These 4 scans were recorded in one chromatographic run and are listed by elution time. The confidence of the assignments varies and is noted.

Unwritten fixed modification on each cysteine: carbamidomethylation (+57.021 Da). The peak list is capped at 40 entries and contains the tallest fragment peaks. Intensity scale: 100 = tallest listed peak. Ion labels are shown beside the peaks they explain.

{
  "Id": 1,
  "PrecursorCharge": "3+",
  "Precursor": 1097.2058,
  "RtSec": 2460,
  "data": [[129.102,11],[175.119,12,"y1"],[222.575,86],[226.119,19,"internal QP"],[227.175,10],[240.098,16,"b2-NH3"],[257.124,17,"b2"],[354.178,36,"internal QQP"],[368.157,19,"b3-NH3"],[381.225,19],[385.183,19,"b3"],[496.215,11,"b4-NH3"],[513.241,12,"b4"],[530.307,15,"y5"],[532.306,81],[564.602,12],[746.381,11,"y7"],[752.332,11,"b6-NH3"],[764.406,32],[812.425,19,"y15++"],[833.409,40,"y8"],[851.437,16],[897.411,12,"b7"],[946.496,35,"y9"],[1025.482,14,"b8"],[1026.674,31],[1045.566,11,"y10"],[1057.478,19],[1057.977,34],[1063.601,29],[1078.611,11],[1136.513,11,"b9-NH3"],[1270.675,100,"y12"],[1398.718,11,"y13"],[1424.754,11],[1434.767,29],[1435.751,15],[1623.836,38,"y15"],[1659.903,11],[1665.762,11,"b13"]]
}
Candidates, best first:
1. QQQQQQQQQQQQQPQQPQVLSSEGGQLR as its M+1 isotope: 85%
PTMs: none
Calculated mass: 3287.5991 Da
Bond coverage: 14 of 27
Source protein: DNA polymerase subunit gamma-1 (POLG, P54098)

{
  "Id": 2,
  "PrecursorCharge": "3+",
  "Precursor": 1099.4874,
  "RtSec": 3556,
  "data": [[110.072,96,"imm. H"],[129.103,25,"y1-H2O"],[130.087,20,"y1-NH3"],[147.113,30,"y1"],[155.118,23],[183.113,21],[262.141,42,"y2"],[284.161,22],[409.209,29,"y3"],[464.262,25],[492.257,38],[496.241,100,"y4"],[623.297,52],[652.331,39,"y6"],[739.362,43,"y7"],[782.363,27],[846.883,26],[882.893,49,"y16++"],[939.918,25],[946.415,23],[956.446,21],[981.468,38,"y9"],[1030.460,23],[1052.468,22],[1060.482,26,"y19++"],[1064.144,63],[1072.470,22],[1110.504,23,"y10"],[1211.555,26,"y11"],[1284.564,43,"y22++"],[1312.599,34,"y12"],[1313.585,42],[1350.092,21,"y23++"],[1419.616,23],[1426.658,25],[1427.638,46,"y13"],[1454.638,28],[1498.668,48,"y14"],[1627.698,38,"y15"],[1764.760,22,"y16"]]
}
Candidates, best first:
1. [Acetyl]-M[Oxidation]TVAHMWFDNQIHEADTTENQSGVSFDK: 75%
2. [Acetyl]-MTVAHM[Oxidation]WFDNQIHEADTTENQSGVSFDK: 15%
Source protein: Sodium/potassium-transporting ATPase subunit alpha-1 (ATP1A1, P05023)

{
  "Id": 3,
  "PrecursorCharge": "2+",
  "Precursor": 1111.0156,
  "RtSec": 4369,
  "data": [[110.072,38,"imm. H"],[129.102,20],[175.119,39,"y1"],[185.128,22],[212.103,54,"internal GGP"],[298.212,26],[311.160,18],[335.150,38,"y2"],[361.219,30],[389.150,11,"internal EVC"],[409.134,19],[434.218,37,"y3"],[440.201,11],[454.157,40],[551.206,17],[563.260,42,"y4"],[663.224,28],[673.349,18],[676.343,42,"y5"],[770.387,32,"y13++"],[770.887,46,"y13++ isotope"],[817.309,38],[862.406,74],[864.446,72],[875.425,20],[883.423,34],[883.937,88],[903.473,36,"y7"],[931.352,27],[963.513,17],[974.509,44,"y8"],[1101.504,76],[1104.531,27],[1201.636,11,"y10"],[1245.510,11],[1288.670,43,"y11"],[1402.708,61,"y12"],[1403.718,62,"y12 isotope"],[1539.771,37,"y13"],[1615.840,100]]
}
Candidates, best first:
1. EGGPN[Deamidated]PEHNSNLANILEVCR: 90%
2. EGGPNPEHNSNLANILEVCR as its M+1 isotope: 5%
PTMs: deamidation on N5
Calculated mass: 2220.0229 Da
Bond coverage: 11 of 19
Source protein: Translational activator of cytochrome c oxidase 1 (TACO1, Q9BSH4)

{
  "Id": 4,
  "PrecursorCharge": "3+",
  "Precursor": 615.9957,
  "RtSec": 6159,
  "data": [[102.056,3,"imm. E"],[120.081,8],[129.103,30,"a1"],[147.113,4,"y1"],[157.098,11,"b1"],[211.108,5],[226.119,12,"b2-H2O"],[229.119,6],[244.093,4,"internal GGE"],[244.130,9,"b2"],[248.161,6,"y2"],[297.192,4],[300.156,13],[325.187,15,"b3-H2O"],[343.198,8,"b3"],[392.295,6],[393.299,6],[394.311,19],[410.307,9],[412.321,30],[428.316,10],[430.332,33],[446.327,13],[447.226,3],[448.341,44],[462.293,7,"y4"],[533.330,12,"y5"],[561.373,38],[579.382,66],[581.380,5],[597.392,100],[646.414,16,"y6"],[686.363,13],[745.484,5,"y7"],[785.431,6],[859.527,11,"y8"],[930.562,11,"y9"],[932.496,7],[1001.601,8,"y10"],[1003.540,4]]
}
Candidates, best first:
1. [Carbamyl]-ISVMGGEQAANVLATITK: 99%
PTMs: carbamylation on the N-terminus
Calculated mass: 1844.9666 Da
Bond coverage: 12 of 17
Source protein: Methylcrotonoyl-CoA carboxylase beta chain, mitochondrial (MCCC2, Q9HCC0)

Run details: Species: Homo sapiens. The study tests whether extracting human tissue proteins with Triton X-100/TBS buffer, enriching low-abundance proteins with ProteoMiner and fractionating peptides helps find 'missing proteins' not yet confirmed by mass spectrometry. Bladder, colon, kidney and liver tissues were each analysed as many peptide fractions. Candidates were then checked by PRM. Experimental condition: material: kidney tissue; method: LC-MS/MS, Q Exactive HF. Proteolysis: trypsin. The experiment used HCD for fragmentation.